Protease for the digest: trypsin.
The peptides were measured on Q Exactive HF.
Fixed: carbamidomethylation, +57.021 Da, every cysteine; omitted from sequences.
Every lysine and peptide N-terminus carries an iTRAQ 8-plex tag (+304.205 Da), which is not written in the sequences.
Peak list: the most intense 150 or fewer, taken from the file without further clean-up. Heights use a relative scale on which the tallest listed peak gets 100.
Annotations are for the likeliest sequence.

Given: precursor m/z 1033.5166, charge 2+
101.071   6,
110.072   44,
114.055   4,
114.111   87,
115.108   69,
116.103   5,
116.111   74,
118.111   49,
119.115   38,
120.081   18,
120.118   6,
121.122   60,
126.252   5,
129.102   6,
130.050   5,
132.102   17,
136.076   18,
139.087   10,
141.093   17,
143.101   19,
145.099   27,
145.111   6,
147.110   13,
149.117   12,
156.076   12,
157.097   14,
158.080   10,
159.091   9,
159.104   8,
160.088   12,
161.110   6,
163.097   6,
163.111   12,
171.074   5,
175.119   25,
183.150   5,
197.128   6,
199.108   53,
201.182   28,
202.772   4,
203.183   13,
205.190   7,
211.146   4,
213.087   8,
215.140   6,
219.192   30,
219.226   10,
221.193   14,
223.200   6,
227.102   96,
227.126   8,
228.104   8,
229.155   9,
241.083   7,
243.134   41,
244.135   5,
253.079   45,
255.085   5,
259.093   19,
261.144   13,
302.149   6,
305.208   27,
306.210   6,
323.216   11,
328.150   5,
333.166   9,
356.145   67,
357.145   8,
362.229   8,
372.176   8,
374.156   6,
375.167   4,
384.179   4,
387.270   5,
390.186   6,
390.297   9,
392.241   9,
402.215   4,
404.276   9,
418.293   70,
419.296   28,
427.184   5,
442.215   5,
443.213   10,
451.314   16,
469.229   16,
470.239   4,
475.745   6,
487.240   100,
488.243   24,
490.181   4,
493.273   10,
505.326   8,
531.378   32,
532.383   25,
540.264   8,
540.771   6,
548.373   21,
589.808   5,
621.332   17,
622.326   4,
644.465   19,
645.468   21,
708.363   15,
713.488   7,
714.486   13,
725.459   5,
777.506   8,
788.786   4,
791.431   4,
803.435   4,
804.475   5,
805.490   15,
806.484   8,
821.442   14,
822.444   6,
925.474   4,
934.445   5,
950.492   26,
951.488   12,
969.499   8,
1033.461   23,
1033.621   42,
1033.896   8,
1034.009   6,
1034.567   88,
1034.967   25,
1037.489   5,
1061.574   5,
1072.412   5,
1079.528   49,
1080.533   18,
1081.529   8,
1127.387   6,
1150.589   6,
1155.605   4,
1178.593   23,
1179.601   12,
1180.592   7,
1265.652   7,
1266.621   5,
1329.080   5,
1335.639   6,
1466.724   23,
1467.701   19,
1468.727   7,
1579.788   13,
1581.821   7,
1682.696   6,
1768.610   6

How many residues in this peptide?
16 residues long.

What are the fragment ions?
132.10 y1 +L, 261.14 y2 +E, 390.19 y3 +E, 487.24 y4 +P, 362.23 b1 +G, 493.27 b2 +M, 621.33 b3 +Q, 708.36 b4 +S, 821.44 b5 +L, 950.49 b6 +E, 1079.53 b7 +E, 1178.59 b8 +V, 1466.72 b11 +SSN, 1579.79 b12 +I, 243.13 y2-H2O, 372.18 y3-H2O, 469.23 y4-H2O, 969.50 y9-H2O, 803.44 b5-H2O, 1335.64 b10-NH3, 356.15 int. PEE, 101.07 immonium Q, 114.11 reporter, 115.11 reporter, 116.10 reporter, 116.11 reporter, 118.11 reporter, 119.12 reporter, 120.12 reporter, 121.12 reporter, 244.14 y2-H2O iso1, 357.15 int. PEE iso1, 488.24 y4 iso1, 822.44 b5 iso1, 951.49 b6 iso1, 1080.53 b7 iso1, 1081.53 b7 iso2, 1179.60 b8 iso1

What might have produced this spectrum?
GMQSLEEVSSNIPEEL
Probability: 0.99

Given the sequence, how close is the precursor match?
Compared with the calculated m/z (1033.5169), the error amounts to -0.3 ppm.

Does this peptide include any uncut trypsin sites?
No.